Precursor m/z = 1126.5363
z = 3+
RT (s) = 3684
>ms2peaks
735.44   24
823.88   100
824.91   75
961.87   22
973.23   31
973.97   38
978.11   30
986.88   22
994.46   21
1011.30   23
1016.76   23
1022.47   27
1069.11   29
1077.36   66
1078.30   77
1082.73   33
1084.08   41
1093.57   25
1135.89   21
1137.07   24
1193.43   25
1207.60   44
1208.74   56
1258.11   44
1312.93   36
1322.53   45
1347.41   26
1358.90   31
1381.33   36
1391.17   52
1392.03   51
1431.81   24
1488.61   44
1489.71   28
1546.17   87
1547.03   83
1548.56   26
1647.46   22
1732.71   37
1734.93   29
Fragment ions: b6 735.44, y15^2+ 823.88, b18^2+ or y27^3+ 973.23, y20^2+ 1022.47, y23^2+ 1193.43, b10 1207.60, y24^2+ 1258.11, y25^2+ 1322.53, b28^2+ 1488.61, b29^2+ 1546.17, b16 1732.71
Proposed peptide: TVEMHHEEVDQAGPGDNVGFNVRGVGKDDIR
ID confidence: very likely, 90%
Elemental formula: C141H221N45O50S
Monoisotopic mass: 3376.5855 Da
Precursor mass error: +0.5 ppm
Cleavages seen: 8 of 30
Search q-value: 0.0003
Observed mass: 3376.587 Da
Order taken from the database: T1-H6, V9-D10, A12-D16, N17-D28, I30-R31

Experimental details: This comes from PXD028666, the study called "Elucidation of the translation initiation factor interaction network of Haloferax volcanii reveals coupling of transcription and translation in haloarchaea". In terms of species, the sample is from Haloferax volcanii. Recorded for this sample: material: cytoplasmic extract, nickel affinity eluate; extract: His6-tag co-affinity isolation, tryptic digest. Protease used: trypsin. Setup: LTQ Orbitrap Velos, CID. Fragment m/z values are accurate only to about 0.5.